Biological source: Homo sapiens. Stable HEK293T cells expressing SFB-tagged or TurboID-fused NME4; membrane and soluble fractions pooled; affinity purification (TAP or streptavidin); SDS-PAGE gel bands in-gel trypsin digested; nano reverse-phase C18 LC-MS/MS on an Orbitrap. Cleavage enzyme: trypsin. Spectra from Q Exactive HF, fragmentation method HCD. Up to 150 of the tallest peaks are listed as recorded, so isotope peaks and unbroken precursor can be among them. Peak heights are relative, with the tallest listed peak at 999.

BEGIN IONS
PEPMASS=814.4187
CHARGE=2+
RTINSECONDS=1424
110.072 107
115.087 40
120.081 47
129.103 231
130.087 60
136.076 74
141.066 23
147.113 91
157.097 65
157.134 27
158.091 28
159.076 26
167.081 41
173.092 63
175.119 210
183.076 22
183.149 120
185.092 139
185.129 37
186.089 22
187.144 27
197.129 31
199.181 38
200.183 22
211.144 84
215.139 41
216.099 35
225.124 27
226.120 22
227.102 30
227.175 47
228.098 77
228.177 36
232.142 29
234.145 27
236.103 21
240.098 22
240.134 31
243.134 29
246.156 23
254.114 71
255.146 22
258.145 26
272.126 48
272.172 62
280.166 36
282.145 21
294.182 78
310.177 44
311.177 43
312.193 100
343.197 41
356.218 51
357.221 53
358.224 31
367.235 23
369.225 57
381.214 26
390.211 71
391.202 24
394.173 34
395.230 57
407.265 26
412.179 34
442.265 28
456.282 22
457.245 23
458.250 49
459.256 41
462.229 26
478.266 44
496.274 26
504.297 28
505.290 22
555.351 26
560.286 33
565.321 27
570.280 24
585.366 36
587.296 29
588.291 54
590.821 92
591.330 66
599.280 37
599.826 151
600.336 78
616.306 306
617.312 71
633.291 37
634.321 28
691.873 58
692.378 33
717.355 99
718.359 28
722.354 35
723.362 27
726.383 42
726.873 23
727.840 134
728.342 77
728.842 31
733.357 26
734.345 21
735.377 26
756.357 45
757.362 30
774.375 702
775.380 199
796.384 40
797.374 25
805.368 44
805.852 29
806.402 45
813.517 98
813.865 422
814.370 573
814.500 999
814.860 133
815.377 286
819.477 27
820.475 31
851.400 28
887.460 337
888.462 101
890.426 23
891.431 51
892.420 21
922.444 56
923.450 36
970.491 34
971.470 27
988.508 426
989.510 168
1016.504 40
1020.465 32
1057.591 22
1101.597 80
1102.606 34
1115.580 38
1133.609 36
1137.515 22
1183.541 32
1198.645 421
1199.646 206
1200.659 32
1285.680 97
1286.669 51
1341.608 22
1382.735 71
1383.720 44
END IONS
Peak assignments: 175.119 [y1+] | 390.211 [y3+] | 616.306 [y5+] | 717.355 [y6+] | 774.375 [y7+] | 887.460 [y8+] | 988.508 [y9+] | 1101.597 [y10+] | 1198.645 [y11+] | 599.826 [y11++] | 1285.680 [y12+] | 1382.735 [y13+] | 691.873 [y13++] | 159.076 [b2+] | 158.091 [y1-NH3+] | 599.280 [y5-NH3+] | 970.491 [y9-H2O+] | 590.821 [y11-H2O++] | 726.383 [y14-H2O++] | 726.873 [y14-NH3++] | 141.066 [b2-H2O+] | 228.098 [b3-H2O+] | 412.179 [b5-H2O+] | 157.097 [int(SP-CO)] | 167.081 [int(SP-H2O)] | 183.149 [int(PL-CO)] | 185.092 [int(SP)] | 187.144 [int(LT-CO)] | 197.129 [int(LT-H2O)] | 211.144 [int(PL)] | 215.139 [int(LT)] | 216.099 [int(SQ)] | 227.102 [int(PE)] | 254.114 [int(SSP-H2O)] | 272.126 [int(SSP)] | 282.145 [int(PSP)] | 294.182 [int(PLT-H2O)] | 312.193 [int(PLT)] | 395.230 [int(PSPL)] | 496.274 [int(PSPLT)] | 617.312 [y5+ isotope] | 692.378 [y13++ isotope] | 718.359 [y6+ isotope] | 775.380 [y7+ isotope] | 888.462 [y8+ isotope] | 989.510 [y9+ isotope] | 1102.606 [y10+ isotope] | 1199.646 [y11+ isotope] | 1200.659 [y11+ 2nd isotope]
Putative peptide: ASSPSPLTIGTPESQR, probability 99%
Modifications: none
Formula: C68H114N20O26
Theoretical neutral mass: 1626.8213 Da
Intensity explained: 46%
Cleavages seen: 12 of 15
Species: Homo sapiens
Precursor neutral mass: 1626.823 Da
Residues the ladder does not order: A1-S2, P12-E13, S14-Q15